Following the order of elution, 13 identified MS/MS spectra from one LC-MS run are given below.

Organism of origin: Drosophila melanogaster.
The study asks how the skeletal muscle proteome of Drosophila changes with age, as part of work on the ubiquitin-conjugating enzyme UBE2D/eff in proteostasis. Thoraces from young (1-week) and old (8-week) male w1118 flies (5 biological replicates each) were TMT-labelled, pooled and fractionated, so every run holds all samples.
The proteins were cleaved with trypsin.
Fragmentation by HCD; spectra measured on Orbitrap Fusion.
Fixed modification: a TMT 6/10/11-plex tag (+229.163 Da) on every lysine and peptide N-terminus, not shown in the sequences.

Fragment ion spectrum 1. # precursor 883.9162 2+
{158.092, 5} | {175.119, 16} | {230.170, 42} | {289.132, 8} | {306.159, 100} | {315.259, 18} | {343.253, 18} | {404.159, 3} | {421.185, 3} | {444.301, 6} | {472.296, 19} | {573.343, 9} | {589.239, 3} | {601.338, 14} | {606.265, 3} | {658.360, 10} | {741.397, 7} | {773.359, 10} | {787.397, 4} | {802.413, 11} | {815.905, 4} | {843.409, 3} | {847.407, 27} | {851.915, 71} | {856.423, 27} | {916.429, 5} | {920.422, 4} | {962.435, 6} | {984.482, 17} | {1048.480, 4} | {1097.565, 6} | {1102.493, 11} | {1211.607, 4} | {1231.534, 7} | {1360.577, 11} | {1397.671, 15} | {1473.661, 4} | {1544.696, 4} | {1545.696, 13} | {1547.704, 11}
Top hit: IEEGM[+15.9949]DQINADMR
Est. probability: 99%
Explained intensity: 88%
Bonds covered: 11 of 12
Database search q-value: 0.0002
From protein: Synaptosomal-associated protein 25 (Snap25, P36975)
Location: 67-79
Species: Drosophila melanogaster
Residues the ladder does not order: N9-A10
What each peak is:
{158.092, 5} = y1-NH3 | {175.119, 16} = y1 | {230.170, 42} = intact tag | {289.132, 8} = y2-NH3 | {306.159, 100} = y2 | {315.259, 18} = a1 | {343.253, 18} = b1 | {404.159, 3} = y3-NH3 | {421.185, 3} = y3 | {444.301, 6} = a2 | {472.296, 19} = b2 | {573.343, 9} = a3 | {589.239, 3} = y5-NH3 | {601.338, 14} = b3 | {606.265, 3} = y5 | {658.360, 10} = b4 | {741.397, 7} = b5-CH4SO | {773.359, 10} = unassigned | {787.397, 4} = unassigned | {802.413, 11} = unassigned | {815.905, 4} = unassigned | {843.409, 3} = unassigned | {847.407, 27} = y7 | {851.915, 71} = parent-CH4SO^2 | {856.423, 27} = b6-CH4SO | {916.429, 5} = unassigned | {920.422, 4} = b6 | {962.435, 6} = y8 | {984.482, 17} = b7-CH4SO | {1048.480, 4} = b7 | {1097.565, 6} = b8-CH4SO | {1102.493, 11} = y10-CH4SO | {1211.607, 4} = b9-CH4SO | {1231.534, 7} = y11-CH4SO | {1360.577, 11} = y12-CH4SO | {1397.671, 15} = b11-CH4SO | {1473.661, 4} = unassigned | {1544.696, 4} = unassigned | {1545.696, 13} = unassigned | {1547.704, 11} = unassigned

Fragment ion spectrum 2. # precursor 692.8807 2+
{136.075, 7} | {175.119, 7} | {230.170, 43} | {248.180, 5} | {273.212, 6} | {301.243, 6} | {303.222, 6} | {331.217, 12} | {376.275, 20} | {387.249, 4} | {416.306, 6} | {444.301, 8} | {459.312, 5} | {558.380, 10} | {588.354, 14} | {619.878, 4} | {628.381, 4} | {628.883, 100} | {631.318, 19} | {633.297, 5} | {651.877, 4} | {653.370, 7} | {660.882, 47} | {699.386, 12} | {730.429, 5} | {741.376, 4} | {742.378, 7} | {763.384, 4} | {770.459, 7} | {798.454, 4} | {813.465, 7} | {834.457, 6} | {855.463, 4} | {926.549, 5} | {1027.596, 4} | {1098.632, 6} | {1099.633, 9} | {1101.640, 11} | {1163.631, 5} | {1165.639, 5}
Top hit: TLM[+15.9949]GDVM[+15.9949]K
Est. probability: 90%
Explained intensity: 40%
Bonds covered: 4 of 7
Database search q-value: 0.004
From protein: V-type proton ATPase subunit D 1 (Vha36-1, Q9V7D2)
Location: 56-63
Species: Drosophila melanogaster
Residues the ladder does not order: M3-D5, V6-M7
What each peak is:
{136.075, 7} = unassigned | {175.119, 7} = unassigned | {230.170, 43} = intact tag | {248.180, 5} = unassigned | {273.212, 6} = unassigned | {301.243, 6} = unassigned | {303.222, 6} = a1 | {331.217, 12} = b1 | {376.275, 20} = y1 | {387.249, 4} = unassigned | {416.306, 6} = a2 | {444.301, 8} = b2 | {459.312, 5} = y2-CH4SO | {558.380, 10} = y3-CH4SO | {588.354, 14} = unassigned | {619.878, 4} = unassigned | {628.381, 4} = unassigned | {628.883, 100} = unassigned | {631.318, 19} = unassigned | {633.297, 5} = unassigned | {651.877, 4} = unassigned | {653.370, 7} = unassigned | {660.882, 47} = parent-CH4SO^2 | {699.386, 12} = b5-CH4SO | {730.429, 5} = y5-CH4SO | {741.376, 4} = unassigned | {742.378, 7} = unassigned | {763.384, 4} = b5 | {770.459, 7} = unassigned | {798.454, 4} = b6-CH4SO | {813.465, 7} = unassigned | {834.457, 6} = unassigned | {855.463, 4} = unassigned | {926.549, 5} = unassigned | {1027.596, 4} = unassigned | {1098.632, 6} = unassigned | {1099.633, 9} = unassigned | {1101.640, 11} = unassigned | {1163.631, 5} = unassigned | {1165.639, 5} = unassigned

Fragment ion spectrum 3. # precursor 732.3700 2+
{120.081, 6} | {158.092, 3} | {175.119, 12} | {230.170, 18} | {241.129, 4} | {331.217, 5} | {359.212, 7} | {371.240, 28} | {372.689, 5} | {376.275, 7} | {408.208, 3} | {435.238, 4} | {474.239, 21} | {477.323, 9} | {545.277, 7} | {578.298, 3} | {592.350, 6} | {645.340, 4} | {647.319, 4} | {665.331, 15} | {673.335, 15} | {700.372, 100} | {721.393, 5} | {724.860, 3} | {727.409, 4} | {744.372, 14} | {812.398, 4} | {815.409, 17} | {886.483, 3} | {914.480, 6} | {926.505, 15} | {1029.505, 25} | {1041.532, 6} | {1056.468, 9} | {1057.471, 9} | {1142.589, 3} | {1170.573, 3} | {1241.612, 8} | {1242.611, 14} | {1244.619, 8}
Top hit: EDAQAAVDLM[+15.9949]R
Est. probability: 99%
Explained intensity: 72%
Bonds covered: 10 of 10
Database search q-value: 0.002
Residues the ladder does not order: none
What each peak is:
{120.081, 6} = unassigned | {158.092, 3} = y1-NH3 | {175.119, 12} = y1 | {230.170, 18} = intact tag | {241.129, 4} = unassigned | {331.217, 5} = a1 | {359.212, 7} = b1 | {371.240, 28} = y3-CH4SO | {372.689, 5} = unassigned | {376.275, 7} = unassigned | {408.208, 3} = unassigned | {435.238, 4} = y3 | {474.239, 21} = b2 | {477.323, 9} = unassigned | {545.277, 7} = b3 | {578.298, 3} = unassigned | {592.350, 6} = unassigned | {645.340, 4} = a4 | {647.319, 4} = unassigned | {665.331, 15} = unassigned | {673.335, 15} = b4 | {700.372, 100} = parent-CH4SO^2 | {721.393, 5} = unassigned | {724.860, 3} = unassigned | {727.409, 4} = y7-CH4SO | {744.372, 14} = b5 | {812.398, 4} = unassigned | {815.409, 17} = b6 | {886.483, 3} = a7 | {914.480, 6} = b7 | {926.505, 15} = y9-CH4SO | {1029.505, 25} = b8 | {1041.532, 6} = y10-CH4SO | {1056.468, 9} = unassigned | {1057.471, 9} = unassigned | {1142.589, 3} = b9 | {1170.573, 3} = unassigned | {1241.612, 8} = unassigned | {1242.611, 14} = unassigned | {1244.619, 8} = unassigned

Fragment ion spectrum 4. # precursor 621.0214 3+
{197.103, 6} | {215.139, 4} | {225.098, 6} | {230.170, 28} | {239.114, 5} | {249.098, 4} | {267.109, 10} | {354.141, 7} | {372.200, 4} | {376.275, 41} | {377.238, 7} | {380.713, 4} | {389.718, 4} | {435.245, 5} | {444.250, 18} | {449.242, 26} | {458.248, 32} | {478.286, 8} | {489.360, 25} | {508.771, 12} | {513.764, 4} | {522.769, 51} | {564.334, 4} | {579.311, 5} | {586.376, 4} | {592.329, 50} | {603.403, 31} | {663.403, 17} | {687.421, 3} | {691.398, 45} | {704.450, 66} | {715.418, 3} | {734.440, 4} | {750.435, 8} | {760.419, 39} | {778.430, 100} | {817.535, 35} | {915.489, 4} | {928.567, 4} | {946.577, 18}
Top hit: FTNVSHEITNLK
Est. probability: 99%
Explained intensity: 93%
Bonds covered: 11 of 11
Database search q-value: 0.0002
From protein: Nuclear pore complex protein Nup58 (Nup58, Q9VDV3)
Location: 347-358
Species: Drosophila melanogaster
Residues the ladder does not order: none
What each peak is:
{197.103, 6} = SH-CO internal | {215.139, 4} = IT internal | {225.098, 6} = SH internal | {230.170, 28} = intact tag | {239.114, 5} = HE-CO internal | {249.098, 4} = HE-H2O internal | {267.109, 10} = HE internal | {354.141, 7} = SHE internal | {372.200, 4} = unassigned | {376.275, 41} = y1 | {377.238, 7} = b1 | {380.713, 4} = unassigned | {389.718, 4} = unassigned | {435.245, 5} = unassigned | {444.250, 18} = unassigned | {449.242, 26} = b6-H2O^2 | {458.248, 32} = b6^2 | {478.286, 8} = b2 | {489.360, 25} = y2 | {508.771, 12} = unassigned | {513.764, 4} = b7-H2O^2 | {522.769, 51} = b7^2 | {564.334, 4} = a3 | {579.311, 5} = b8^2 | {586.376, 4} = y3-NH3 | {592.329, 50} = b3 | {603.403, 31} = y3 | {663.403, 17} = a4 | {687.421, 3} = y4-NH3 | {691.398, 45} = b4 | {704.450, 66} = y4 | {715.418, 3} = unassigned | {734.440, 4} = unassigned | {750.435, 8} = a5 | {760.419, 39} = b5-H2O | {778.430, 100} = b5 | {817.535, 35} = y5 | {915.489, 4} = b6 | {928.567, 4} = y6-H2O | {946.577, 18} = y6

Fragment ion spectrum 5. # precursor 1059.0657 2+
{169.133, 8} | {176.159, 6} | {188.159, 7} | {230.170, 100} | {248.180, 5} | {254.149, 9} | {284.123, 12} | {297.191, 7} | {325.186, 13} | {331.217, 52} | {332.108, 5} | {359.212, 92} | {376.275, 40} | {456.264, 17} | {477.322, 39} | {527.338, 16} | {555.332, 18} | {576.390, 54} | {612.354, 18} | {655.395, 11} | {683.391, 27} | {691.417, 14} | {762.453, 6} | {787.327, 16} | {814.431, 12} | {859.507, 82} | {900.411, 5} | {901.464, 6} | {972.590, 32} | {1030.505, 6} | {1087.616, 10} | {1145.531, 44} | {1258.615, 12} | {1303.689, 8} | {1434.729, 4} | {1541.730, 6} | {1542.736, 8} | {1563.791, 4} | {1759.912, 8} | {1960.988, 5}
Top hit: EPVGAMSEDLPADVTK
Est. probability: 99%
Explained intensity: 91%
Bonds covered: 15 of 15
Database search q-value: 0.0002
From protein: serine--tRNA ligase (SerRS, Q9VQL1)
Location: 72-87
Species: Drosophila melanogaster
Residues the ladder does not order: none
What each peak is:
{169.133, 8} = unassigned | {176.159, 6} = unassigned | {188.159, 7} = unassigned | {230.170, 100} = intact tag | {248.180, 5} = unassigned | {254.149, 9} = PVG internal | {284.123, 12} = PAD internal | {297.191, 7} = unassigned | {325.186, 13} = PVGA internal | {331.217, 52} = a1 | {332.108, 5} = SED internal | {359.212, 92} = b1 | {376.275, 40} = y1 | {456.264, 17} = b2 | {477.322, 39} = y2 | {527.338, 16} = a3 | {555.332, 18} = b3 | {576.390, 54} = y3 | {612.354, 18} = b4 | {655.395, 11} = a5 | {683.391, 27} = b5 | {691.417, 14} = y4 | {762.453, 6} = y5 | {787.327, 16} = unassigned | {814.431, 12} = b6 | {859.507, 82} = y6 | {900.411, 5} = unassigned | {901.464, 6} = b7 | {972.590, 32} = y7 | {1030.505, 6} = b8 | {1087.616, 10} = y8 | {1145.531, 44} = b9 | {1258.615, 12} = b10 | {1303.689, 8} = y10 | {1434.729, 4} = y11 | {1541.730, 6} = b13 | {1542.736, 8} = b13 isotope | {1563.791, 4} = unassigned | {1759.912, 8} = unassigned | {1960.988, 5} = unassigned

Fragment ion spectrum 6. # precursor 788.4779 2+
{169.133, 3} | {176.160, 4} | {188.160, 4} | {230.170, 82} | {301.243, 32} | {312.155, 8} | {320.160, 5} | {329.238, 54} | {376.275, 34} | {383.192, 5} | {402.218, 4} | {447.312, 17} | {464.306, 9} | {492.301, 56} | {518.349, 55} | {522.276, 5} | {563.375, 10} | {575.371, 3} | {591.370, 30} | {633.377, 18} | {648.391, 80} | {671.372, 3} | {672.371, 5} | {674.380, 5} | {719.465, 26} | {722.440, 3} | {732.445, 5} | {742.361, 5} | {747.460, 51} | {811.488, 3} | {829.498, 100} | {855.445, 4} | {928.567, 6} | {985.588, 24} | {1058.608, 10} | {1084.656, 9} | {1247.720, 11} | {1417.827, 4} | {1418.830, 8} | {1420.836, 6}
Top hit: VYVGVPVDAAK
Est. probability: 99%
Explained intensity: 92%
Bonds covered: 10 of 10
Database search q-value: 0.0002
From protein: Filamin-A (cher, Q9VEN1)
Location: 732-742
Species: Drosophila melanogaster
Residues the ladder does not order: none
What each peak is:
{169.133, 3} = unassigned | {176.160, 4} = unassigned | {188.160, 4} = unassigned | {230.170, 82} = intact tag | {301.243, 32} = a1 | {312.155, 8} = PVD internal | {320.160, 5} = YVG internal | {329.238, 54} = b1 | {376.275, 34} = y1 | {383.192, 5} = PVDA internal | {402.218, 4} = unassigned | {447.312, 17} = y2 | {464.306, 9} = a2 | {492.301, 56} = b2 | {518.349, 55} = y3 | {522.276, 5} = unassigned | {563.375, 10} = a3 | {575.371, 3} = unassigned | {591.370, 30} = b3 | {633.377, 18} = y4 | {648.391, 80} = b4 | {671.372, 3} = unassigned | {672.371, 5} = unassigned | {674.380, 5} = unassigned | {719.465, 26} = a5 | {722.440, 3} = unassigned | {732.445, 5} = y5 | {742.361, 5} = unassigned | {747.460, 51} = b5 | {811.488, 3} = y6-H2O | {829.498, 100} = y6 | {855.445, 4} = unassigned | {928.567, 6} = y7 | {985.588, 24} = y8 | {1058.608, 10} = b8 | {1084.656, 9} = y9 | {1247.720, 11} = y10 | {1417.827, 4} = unassigned | {1418.830, 8} = unassigned | {1420.836, 6} = unassigned
Looks chimeric with: YEYGIFAQK/2 at m/z 788.94, with b2 522.28, y3 575.37, y4 722.44, b4 742.36, b5 855.45

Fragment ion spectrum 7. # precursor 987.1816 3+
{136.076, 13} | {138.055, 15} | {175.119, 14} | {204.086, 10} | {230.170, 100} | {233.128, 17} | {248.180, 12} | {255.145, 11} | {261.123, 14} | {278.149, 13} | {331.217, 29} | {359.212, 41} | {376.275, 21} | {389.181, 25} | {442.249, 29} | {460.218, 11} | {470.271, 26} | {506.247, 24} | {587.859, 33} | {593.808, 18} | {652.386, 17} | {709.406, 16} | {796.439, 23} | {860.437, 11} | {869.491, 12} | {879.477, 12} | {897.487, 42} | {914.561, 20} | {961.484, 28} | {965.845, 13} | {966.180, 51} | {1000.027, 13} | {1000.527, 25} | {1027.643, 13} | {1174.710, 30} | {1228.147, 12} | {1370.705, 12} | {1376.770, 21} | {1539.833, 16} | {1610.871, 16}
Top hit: EM[+15.9949]PLGSTPYQAYSDFLSKPTPR
Est. probability: 99%
Explained intensity: 79%
Bonds covered: 12 of 21
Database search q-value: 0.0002
From protein: Small ribosomal subunit protein uS5 (RpS2, P31009)
Location: 241-262
Species: Drosophila melanogaster
Residues the ladder does not order: P3-S6, P8-Q10, S13-D14, S17-K18, P19-P21
What each peak is:
{136.076, 13} = imm(Y) | {138.055, 15} = unassigned | {175.119, 14} = y1 | {204.086, 10} = unassigned | {230.170, 100} = intact tag | {233.128, 17} = PY-CO internal | {248.180, 12} = unassigned | {255.145, 11} = y2-NH3 | {261.123, 14} = PY internal | {278.149, 13} = unassigned | {331.217, 29} = a1 | {359.212, 41} = b1 | {376.275, 21} = unassigned | {389.181, 25} = PYQ internal | {442.249, 29} = b2-CH4SO | {460.218, 11} = PYQA internal | {470.271, 26} = y4 | {506.247, 24} = b2 | {587.859, 33} = y8^2 | {593.808, 18} = unassigned | {652.386, 17} = b4-CH4SO | {709.406, 16} = b5-CH4SO | {796.439, 23} = b6-CH4SO | {860.437, 11} = b6 | {869.491, 12} = unassigned | {879.477, 12} = unassigned | {897.487, 42} = b7-CH4SO | {914.561, 20} = y6 | {961.484, 28} = b7 | {965.845, 13} = parent-CH4SO^3 | {966.180, 51} = unassigned | {1000.027, 13} = y15^2 | {1000.527, 25} = y15^2 isotope | {1027.643, 13} = y7 | {1174.710, 30} = y8 | {1228.147, 12} = unassigned | {1370.705, 12} = unassigned | {1376.770, 21} = y10 | {1539.833, 16} = y11 | {1610.871, 16} = y12

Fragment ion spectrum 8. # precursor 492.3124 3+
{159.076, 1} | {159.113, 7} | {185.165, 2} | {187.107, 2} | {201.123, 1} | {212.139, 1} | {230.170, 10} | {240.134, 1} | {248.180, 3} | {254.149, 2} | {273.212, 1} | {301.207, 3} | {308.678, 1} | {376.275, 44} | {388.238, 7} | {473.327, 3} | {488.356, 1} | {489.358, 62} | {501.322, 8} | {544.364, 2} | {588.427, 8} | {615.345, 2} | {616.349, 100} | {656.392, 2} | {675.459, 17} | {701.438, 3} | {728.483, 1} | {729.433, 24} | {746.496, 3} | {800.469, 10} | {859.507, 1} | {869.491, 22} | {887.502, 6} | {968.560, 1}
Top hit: ASIDIASVIK
Est. probability: 99%
Explained intensity: 95%
Bonds covered: 9 of 9
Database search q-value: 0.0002
Residues the ladder does not order: none
What each peak is:
{159.076, 1} = AS internal | {159.113, 7} = SV-CO internal | {185.165, 2} = unassigned | {187.107, 2} = SV internal | {201.123, 1} = SI internal | {212.139, 1} = unassigned | {230.170, 10} = intact tag | {240.134, 1} = unassigned | {248.180, 3} = unassigned | {254.149, 2} = unassigned | {273.212, 1} = a1 | {301.207, 3} = b1 | {308.678, 1} = unassigned | {376.275, 44} = y1 | {388.238, 7} = b2 | {473.327, 3} = a3 | {488.356, 1} = unassigned | {489.358, 62} = y2 | {501.322, 8} = b3 | {544.364, 2} = unassigned | {588.427, 8} = y3 | {615.345, 2} = unassigned | {616.349, 100} = b4 | {656.392, 2} = unassigned | {675.459, 17} = y4 | {701.438, 3} = a5 | {728.483, 1} = y5-H2O | {729.433, 24} = b5 | {746.496, 3} = y5 | {800.469, 10} = b6 | {859.507, 1} = a7 | {869.491, 22} = b7-H2O | {887.502, 6} = b7 | {968.560, 1} = b8-H2O

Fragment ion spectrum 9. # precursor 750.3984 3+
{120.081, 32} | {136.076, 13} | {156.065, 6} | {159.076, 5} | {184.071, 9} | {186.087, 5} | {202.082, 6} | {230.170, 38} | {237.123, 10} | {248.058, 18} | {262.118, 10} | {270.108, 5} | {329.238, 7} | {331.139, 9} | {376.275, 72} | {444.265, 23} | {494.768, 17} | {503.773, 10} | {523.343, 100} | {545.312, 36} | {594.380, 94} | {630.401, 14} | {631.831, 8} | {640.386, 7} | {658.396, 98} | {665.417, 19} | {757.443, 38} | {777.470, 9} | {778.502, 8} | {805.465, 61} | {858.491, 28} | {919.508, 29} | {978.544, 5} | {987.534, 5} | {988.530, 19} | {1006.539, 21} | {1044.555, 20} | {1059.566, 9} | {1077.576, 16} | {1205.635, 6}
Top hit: VDTLFNSAQGETYAFK
Est. probability: 99%
Explained intensity: 88%
Bonds covered: 15 of 15
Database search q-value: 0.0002
Residues the ladder does not order: none
What each peak is:
{120.081, 32} = imm(F) | {136.076, 13} = imm(Y) | {156.065, 6} = unassigned | {159.076, 5} = SA internal | {184.071, 9} = NS-H2O internal | {186.087, 5} = QG internal | {202.082, 6} = NS internal | {230.170, 38} = intact tag | {237.123, 10} = unassigned | {248.058, 18} = unassigned | {262.118, 10} = FN internal | {270.108, 5} = unassigned | {329.238, 7} = b1 | {331.139, 9} = unassigned | {376.275, 72} = y1 | {444.265, 23} = b2 | {494.768, 17} = unassigned | {503.773, 10} = unassigned | {523.343, 100} = y2 | {545.312, 36} = b3 | {594.380, 94} = y3 | {630.401, 14} = a4 | {631.831, 8} = unassigned | {640.386, 7} = b4-H2O | {658.396, 98} = b4 | {665.417, 19} = unassigned | {757.443, 38} = y4 | {777.470, 9} = a5 | {778.502, 8} = unassigned | {805.465, 61} = b5 | {858.491, 28} = y5 | {919.508, 29} = b6 | {978.544, 5} = a7 | {987.534, 5} = y6 | {988.530, 19} = b7-H2O | {1006.539, 21} = b7 | {1044.555, 20} = y7 | {1059.566, 9} = b8-H2O | {1077.576, 16} = b8 | {1205.635, 6} = b9

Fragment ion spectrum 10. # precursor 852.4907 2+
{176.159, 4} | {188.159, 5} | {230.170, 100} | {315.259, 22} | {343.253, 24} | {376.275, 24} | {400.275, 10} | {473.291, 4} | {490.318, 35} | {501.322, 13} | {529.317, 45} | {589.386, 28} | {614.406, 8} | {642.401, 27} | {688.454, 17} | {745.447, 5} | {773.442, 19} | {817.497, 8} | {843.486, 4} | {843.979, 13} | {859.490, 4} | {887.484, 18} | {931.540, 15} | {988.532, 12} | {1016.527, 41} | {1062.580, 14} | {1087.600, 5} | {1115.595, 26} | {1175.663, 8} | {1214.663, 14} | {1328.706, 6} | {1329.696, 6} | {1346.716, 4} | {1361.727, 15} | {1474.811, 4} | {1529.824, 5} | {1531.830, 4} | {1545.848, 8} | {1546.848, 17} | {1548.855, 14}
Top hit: IGELMNEVVNK
Est. probability: 99%
Explained intensity: 89%
Bonds covered: 10 of 10
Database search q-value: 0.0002
From protein: Tripeptidyl-peptidase 2 (TppII, Q9V6K1)
Location: 440-450
Species: Drosophila melanogaster
Residues the ladder does not order: none
What each peak is:
{176.159, 4} = unassigned | {188.159, 5} = unassigned | {230.170, 100} = intact tag | {315.259, 22} = a1 | {343.253, 24} = b1 | {376.275, 24} = y1 | {400.275, 10} = b2 | {473.291, 4} = y2-NH3 | {490.318, 35} = y2 | {501.322, 13} = a3 | {529.317, 45} = b3 | {589.386, 28} = y3 | {614.406, 8} = a4 | {642.401, 27} = b4 | {688.454, 17} = y4 | {745.447, 5} = a5 | {773.442, 19} = b5 | {817.497, 8} = y5 | {843.486, 4} = parent-H2O^2 | {843.979, 13} = parent-NH3^2 | {859.490, 4} = a6 | {887.484, 18} = b6 | {931.540, 15} = y6 | {988.532, 12} = a7 | {1016.527, 41} = b7 | {1062.580, 14} = y7 | {1087.600, 5} = a8 | {1115.595, 26} = b8 | {1175.663, 8} = y8 | {1214.663, 14} = b9 | {1328.706, 6} = b10 | {1329.696, 6} = unassigned | {1346.716, 4} = unassigned | {1361.727, 15} = y10 | {1474.811, 4} = unassigned | {1529.824, 5} = unassigned | {1531.830, 4} = unassigned | {1545.848, 8} = unassigned | {1546.848, 17} = unassigned | {1548.855, 14} = unassigned

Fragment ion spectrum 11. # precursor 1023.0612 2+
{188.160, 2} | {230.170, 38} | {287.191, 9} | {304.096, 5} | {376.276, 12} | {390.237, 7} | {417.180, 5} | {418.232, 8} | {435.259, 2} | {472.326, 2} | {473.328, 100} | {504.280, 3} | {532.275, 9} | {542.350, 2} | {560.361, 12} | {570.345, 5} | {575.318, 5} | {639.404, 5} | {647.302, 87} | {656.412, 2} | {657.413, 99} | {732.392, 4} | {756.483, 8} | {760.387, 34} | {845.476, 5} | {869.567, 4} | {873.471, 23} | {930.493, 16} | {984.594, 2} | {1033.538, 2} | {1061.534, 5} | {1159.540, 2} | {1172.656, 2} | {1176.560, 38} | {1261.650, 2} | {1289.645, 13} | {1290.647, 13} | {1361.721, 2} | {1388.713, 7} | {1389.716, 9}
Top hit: GMNDLLGMDLVPSPK
Est. probability: 99%
Explained intensity: 97%
Bonds covered: 14 of 14
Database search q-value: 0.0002
From protein: Cytochrome c oxidase subunit 5A, mitochondrial (COX5A, Q94514)
Location: 61-75
Species: Drosophila melanogaster
Residues the ladder does not order: none
What each peak is:
{188.160, 2} = unassigned | {230.170, 38} = intact tag | {287.191, 9} = b1 | {304.096, 5} = GMD internal | {376.276, 12} = y1 | {390.237, 7} = a2 | {417.180, 5} = LGMD internal | {418.232, 8} = b2 | {435.259, 2} = unassigned | {472.326, 2} = unassigned | {473.328, 100} = y2 | {504.280, 3} = a3 | {532.275, 9} = b3 | {542.350, 2} = y3-H2O | {560.361, 12} = y3 | {570.345, 5} = unassigned | {575.318, 5} = unassigned | {639.404, 5} = y4-H2O | {647.302, 87} = b4 | {656.412, 2} = unassigned | {657.413, 99} = y4 | {732.392, 4} = a5 | {756.483, 8} = y5 | {760.387, 34} = b5 | {845.476, 5} = a6 | {869.567, 4} = y6 | {873.471, 23} = b6 | {930.493, 16} = b7 | {984.594, 2} = y7 | {1033.538, 2} = a8 | {1061.534, 5} = b8 | {1159.540, 2} = b9-NH3 | {1172.656, 2} = y9 | {1176.560, 38} = b9 | {1261.650, 2} = a10 | {1289.645, 13} = b10 | {1290.647, 13} = b10 isotope | {1361.721, 2} = unassigned | {1388.713, 7} = b11 | {1389.716, 9} = b11 isotope

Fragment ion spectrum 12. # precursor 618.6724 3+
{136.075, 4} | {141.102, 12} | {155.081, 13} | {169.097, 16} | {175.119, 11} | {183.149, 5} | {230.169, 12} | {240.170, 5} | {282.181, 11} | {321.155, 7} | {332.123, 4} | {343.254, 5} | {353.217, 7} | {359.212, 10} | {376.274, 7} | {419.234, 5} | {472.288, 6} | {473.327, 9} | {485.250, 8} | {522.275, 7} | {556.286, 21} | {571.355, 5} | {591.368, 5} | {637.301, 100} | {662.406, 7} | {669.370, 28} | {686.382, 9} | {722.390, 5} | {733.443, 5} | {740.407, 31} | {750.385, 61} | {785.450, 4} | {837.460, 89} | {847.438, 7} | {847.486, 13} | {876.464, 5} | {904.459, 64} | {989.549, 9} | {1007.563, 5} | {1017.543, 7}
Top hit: EYDLPGLPALAFYR
Est. probability: 99%
Explained intensity: 86%
Bonds covered: 12 of 13
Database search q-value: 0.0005
From protein: Hulk, isoform F (hlk, E1JGY6)
Location: 870-883
Species: Drosophila melanogaster
Residues the ladder does not order: F12-Y13
What each peak is:
{136.075, 4} = imm(Y) | {141.102, 12} = PA-CO internal | {155.081, 13} = PG internal | {169.097, 16} = PA internal | {175.119, 11} = y1 | {183.149, 5} = unassigned | {230.169, 12} = intact tag | {240.170, 5} = unassigned | {282.181, 11} = LPA internal | {321.155, 7} = y2-NH3 | {332.123, 4} = unassigned | {343.254, 5} = unassigned | {353.217, 7} = PALA internal | {359.212, 10} = b1 | {376.274, 7} = unassigned | {419.234, 5} = y7^2 | {472.288, 6} = unassigned | {473.327, 9} = unassigned | {485.250, 8} = y3 | {522.275, 7} = b2 | {556.286, 21} = y4 | {571.355, 5} = unassigned | {591.368, 5} = unassigned | {637.301, 100} = b3 | {662.406, 7} = unassigned | {669.370, 28} = y5 | {686.382, 9} = unassigned | {722.390, 5} = a4 | {733.443, 5} = unassigned | {740.407, 31} = y6 | {750.385, 61} = b4 | {785.450, 4} = unassigned | {837.460, 89} = y7 | {847.438, 7} = b5 | {847.486, 13} = unassigned | {876.464, 5} = a6 | {904.459, 64} = b6 | {989.549, 9} = a7 | {1007.563, 5} = y9 | {1017.543, 7} = b7

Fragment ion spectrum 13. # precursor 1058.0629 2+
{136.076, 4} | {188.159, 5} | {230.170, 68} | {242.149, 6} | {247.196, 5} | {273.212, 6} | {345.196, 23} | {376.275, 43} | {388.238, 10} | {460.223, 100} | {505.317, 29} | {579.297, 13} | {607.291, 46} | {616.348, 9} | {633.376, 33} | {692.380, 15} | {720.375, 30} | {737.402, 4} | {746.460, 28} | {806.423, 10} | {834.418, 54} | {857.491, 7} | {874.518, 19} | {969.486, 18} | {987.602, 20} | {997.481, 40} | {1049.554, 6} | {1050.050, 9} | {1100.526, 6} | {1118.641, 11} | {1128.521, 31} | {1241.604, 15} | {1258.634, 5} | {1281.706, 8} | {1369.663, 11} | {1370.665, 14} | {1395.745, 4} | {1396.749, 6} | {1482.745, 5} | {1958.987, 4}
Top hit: DDFLNYMLQLQEK
Est. probability: 99%
Explained intensity: 95%
Bonds covered: 12 of 12
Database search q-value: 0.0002
Residues the ladder does not order: none
What each peak is:
{136.076, 4} = imm(Y) | {188.159, 5} = unassigned | {230.170, 68} = intact tag | {242.149, 6} = LQ internal | {247.196, 5} = unassigned | {273.212, 6} = unassigned | {345.196, 23} = b1 | {376.275, 43} = y1 | {388.238, 10} = unassigned | {460.223, 100} = b2 | {505.317, 29} = y2 | {579.297, 13} = a3 | {607.291, 46} = b3 | {616.348, 9} = y3-NH3 | {633.376, 33} = y3 | {692.380, 15} = a4 | {720.375, 30} = b4 | {737.402, 4} = unassigned | {746.460, 28} = y4 | {806.423, 10} = a5 | {834.418, 54} = b5 | {857.491, 7} = y5-NH3 | {874.518, 19} = y5 | {969.486, 18} = a6 | {987.602, 20} = y6 | {997.481, 40} = b6 | {1049.554, 6} = parent-NH3^2 | {1050.050, 9} = parent-NH3^2 isotope | {1100.526, 6} = a7 | {1118.641, 11} = y7 | {1128.521, 31} = b7 | {1241.604, 15} = b8 | {1258.634, 5} = unassigned | {1281.706, 8} = y8 | {1369.663, 11} = b9 | {1370.665, 14} = b9 isotope | {1395.745, 4} = y9 | {1396.749, 6} = y9 isotope | {1482.745, 5} = b10 | {1958.987, 4} = unassigned